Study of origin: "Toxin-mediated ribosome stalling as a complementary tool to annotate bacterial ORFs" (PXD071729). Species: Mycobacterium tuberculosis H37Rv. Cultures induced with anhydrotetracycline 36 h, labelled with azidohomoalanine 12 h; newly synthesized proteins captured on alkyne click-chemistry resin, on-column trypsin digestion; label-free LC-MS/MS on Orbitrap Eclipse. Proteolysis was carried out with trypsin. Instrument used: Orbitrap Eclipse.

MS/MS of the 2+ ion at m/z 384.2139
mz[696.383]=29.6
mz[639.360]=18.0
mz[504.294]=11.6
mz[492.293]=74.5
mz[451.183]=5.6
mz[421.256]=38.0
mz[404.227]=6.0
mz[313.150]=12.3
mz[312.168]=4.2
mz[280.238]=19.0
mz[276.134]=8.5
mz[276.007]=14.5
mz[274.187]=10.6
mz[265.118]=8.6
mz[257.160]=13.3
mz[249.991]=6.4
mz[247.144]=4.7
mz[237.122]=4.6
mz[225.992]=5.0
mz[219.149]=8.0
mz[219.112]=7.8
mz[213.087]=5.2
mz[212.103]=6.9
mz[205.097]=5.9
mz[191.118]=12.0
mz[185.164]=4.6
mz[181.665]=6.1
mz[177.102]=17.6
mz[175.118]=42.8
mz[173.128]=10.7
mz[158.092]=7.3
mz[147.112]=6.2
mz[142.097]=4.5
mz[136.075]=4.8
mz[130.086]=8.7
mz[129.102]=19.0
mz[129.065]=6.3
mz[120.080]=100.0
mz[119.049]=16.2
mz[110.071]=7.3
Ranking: {"AGFAFVR": "99%"}
Mods: none | Formula: C37H54N10O8 | Backbone bonds with an ion: 6 of 6 | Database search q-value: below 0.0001 | Source protein: Bifunctional AAC/APH (Rv3225c, O05841) | Residues: 150-156 | Species: Mycobacterium tuberculosis | Residues the ladder does not order: none
Fragment ions:
ion	m/z
Imm-F	120.08
b2	129.07
y1-NH3	158.09
y1	175.12
int. GF-CO	177.10
int. FA-CO	191.12
int. GF	205.10
int. FA	219.11
int. FV-CO	219.15
int. FV	247.14
y2-NH3	257.16
y2	274.19
b3	276.13
y3-NH3	404.23
y3	421.26
y4	492.29
y5	639.36
y6	696.38